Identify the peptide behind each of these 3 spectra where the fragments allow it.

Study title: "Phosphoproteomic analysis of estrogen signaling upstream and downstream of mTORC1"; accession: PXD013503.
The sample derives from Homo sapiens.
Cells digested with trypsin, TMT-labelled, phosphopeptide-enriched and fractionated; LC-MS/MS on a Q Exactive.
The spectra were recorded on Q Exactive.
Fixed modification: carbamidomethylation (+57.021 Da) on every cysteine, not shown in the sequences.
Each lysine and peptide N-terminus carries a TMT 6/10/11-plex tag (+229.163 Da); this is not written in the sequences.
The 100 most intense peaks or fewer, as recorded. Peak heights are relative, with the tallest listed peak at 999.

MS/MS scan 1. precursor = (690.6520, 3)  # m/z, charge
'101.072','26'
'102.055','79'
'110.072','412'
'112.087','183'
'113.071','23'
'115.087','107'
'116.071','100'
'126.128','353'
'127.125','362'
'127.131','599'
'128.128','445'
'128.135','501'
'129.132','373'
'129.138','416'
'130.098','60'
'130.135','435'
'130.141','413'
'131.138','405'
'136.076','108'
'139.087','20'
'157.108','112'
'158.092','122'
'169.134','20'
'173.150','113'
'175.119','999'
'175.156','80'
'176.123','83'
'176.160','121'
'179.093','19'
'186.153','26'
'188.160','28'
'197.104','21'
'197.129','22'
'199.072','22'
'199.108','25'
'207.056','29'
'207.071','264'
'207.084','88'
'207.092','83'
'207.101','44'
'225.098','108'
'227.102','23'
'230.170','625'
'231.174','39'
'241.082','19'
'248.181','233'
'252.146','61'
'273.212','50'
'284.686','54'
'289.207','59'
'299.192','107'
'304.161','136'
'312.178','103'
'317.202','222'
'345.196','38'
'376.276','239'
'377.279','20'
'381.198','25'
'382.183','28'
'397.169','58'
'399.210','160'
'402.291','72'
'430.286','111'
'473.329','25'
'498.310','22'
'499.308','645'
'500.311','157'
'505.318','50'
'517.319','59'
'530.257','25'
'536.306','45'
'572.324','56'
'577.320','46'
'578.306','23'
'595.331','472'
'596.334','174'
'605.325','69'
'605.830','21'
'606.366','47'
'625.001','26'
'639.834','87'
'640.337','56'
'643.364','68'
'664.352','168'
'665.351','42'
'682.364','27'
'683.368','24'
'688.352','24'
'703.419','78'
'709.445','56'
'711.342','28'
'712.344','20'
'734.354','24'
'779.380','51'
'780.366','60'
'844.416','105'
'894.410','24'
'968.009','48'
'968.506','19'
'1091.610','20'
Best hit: no confident match

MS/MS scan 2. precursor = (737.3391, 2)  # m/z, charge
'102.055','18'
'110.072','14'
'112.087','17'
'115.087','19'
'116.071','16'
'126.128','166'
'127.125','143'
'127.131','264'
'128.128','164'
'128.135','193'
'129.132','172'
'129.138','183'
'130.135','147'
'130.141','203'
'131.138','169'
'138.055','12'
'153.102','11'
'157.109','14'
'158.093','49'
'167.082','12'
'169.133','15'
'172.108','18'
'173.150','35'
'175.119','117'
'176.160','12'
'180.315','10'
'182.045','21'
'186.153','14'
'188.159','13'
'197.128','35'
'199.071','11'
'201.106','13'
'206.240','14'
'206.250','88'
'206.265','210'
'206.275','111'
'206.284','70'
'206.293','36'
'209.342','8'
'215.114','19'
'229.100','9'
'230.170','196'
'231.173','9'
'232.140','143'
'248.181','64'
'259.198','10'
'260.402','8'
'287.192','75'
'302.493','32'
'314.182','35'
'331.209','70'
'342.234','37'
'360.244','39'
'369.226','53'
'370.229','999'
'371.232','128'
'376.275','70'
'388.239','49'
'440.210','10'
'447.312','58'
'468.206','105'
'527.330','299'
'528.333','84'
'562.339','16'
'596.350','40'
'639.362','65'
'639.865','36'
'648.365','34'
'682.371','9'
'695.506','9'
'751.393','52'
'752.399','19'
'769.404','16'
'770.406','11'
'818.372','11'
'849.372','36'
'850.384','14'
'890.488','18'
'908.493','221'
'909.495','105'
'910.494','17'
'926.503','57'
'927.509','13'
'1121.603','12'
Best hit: GT(ph)PSQS(ph)PVVGR, strong
Fragment annotation: 112.087 (Imm-R-NH3), 126.128 (reporter), 127.125 (reporter), 127.131 (reporter), 128.128 (reporter), 128.135 (reporter), 129.132 (reporter), 129.138 (reporter), 130.135 (reporter), 130.141 (reporter), 131.138 (reporter), 157.109 (y1-H2O), 158.093 (y1-NH3), 169.133 (int. PV-CO), 175.119 (y1), 197.128 (int. PV), 215.114 (y2-NH3), 230.170 (intact tag), 231.173 (intact tag M+1), 232.140 (y2), 259.198 (a1), 287.192 (b1), 314.182 (y3-NH3), 331.209 (y3), 370.229 (b2-H3PO4), 371.232 (b2-H3PO4 M+1), 440.210 (a2), 468.206 (b2), 527.330 (y5), 528.333 (y5 M+1), 596.350 (y6-H3PO4), 682.371 (b5-H3PO4), 849.372 (b6-H3PO4), 850.384 (b6-H3PO4 M+1), 908.493 (y9-H3PO4), 909.495 (y9-H3PO4 M+1), 910.494 (y9-H3PO4 M+2)

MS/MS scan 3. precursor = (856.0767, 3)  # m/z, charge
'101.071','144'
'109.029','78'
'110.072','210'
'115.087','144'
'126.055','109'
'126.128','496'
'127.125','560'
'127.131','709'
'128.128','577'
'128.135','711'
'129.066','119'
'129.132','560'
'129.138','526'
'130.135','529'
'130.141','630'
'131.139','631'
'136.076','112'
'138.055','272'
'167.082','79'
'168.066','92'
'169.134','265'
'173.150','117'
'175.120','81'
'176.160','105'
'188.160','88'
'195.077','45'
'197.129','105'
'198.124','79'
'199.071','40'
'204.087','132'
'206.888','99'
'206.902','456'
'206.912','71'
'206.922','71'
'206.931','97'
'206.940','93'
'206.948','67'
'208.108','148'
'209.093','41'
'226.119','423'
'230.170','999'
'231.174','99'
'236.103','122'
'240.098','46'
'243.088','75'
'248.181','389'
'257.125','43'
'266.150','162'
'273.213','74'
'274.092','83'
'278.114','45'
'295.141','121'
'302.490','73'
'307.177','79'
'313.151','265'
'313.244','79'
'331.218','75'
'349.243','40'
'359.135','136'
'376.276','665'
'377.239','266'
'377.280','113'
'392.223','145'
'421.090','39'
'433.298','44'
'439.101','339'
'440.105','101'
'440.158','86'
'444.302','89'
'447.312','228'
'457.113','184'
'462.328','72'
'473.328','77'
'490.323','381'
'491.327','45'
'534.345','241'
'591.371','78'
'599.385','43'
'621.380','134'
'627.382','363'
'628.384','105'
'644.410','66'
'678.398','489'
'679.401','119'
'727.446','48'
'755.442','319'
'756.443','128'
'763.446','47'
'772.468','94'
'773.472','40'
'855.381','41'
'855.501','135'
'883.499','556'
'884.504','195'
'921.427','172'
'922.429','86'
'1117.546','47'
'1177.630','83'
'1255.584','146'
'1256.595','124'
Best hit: FIHQQPQSSS(ph)PVY(ph)GSSAK, weak / FIHQQPQS(ph)SSPVY(ph)GSSAK, very weak / FIHQQPQSS(ph)SPVY(ph)GSSAK, very weak
Fragment annotation (best match): 101.071 (Imm-Q), 110.072 (Imm-H), 126.128 (reporter), 127.125 (reporter), 127.131 (reporter), 128.128 (reporter), 128.135 (reporter), 129.132 (reporter), 129.138 (reporter), 130.135 (reporter), 130.141 (reporter), 131.139 (reporter), 136.076 (Imm-Y), 230.170 (intact tag), 231.174 (intact tag M+1), 295.141 (int. PQS-H2O), 313.151 (int. PQS), 349.243 (a1), 376.276 (y1), 377.239 (b1), 377.280 (y1 M+1), 440.158 (int. PVY(ph)), 447.312 (y2), 462.328 (a2), 490.323 (b2), 491.327 (b2 M+1), 534.345 (y3), 599.385 (a3), 621.380 (y4), 627.382 (b3), 628.384 (b3 M+1), 678.398 (y5), 679.401 (y5 M+1), 727.446 (a4), 755.442 (b4), 756.443 (b4 M+1), 855.501 (a5), 883.499 (b5), 884.504 (b5 M+1), 921.427 (y6), 922.429 (y6 M+1), 1117.546 (y8), 1177.630 (b8-H2O)